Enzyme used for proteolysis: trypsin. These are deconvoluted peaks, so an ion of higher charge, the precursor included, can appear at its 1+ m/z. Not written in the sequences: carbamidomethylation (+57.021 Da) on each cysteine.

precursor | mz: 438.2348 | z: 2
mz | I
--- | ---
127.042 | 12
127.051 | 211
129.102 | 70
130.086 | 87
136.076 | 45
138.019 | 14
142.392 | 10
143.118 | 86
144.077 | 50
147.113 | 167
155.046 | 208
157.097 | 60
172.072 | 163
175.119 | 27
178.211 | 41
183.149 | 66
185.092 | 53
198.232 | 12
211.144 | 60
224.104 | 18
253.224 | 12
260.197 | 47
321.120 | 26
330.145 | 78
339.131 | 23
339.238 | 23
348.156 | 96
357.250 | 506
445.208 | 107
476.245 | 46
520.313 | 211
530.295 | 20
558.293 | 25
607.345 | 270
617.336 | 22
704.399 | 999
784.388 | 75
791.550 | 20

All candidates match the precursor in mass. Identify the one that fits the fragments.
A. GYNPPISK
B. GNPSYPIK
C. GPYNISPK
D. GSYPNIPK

GNPSYPIK, option B. Compare the matched b and y ions: 1 for A, 7 for B, 1 for C and 2 for D.

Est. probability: 0.99
Peaks accounted for:
147.11,y1
260.20,y2
357.25,y3
520.31,y4
607.35,y5
704.40,y6
172.07,b2
129.10,y1-H2O
130.09,y1-NH3
339.24,y3-H2O
155.05,b2-NH3
339.13,b4-NH3
144.08,a2
157.10,PS-CO internal
183.15,PI-CO internal
185.09,PS internal
211.14,PI internal
330.15,PSY-H2O internal
348.16,PSY internal
445.21,PSYP internal
558.29,PSYPI internal
136.08,immonium Y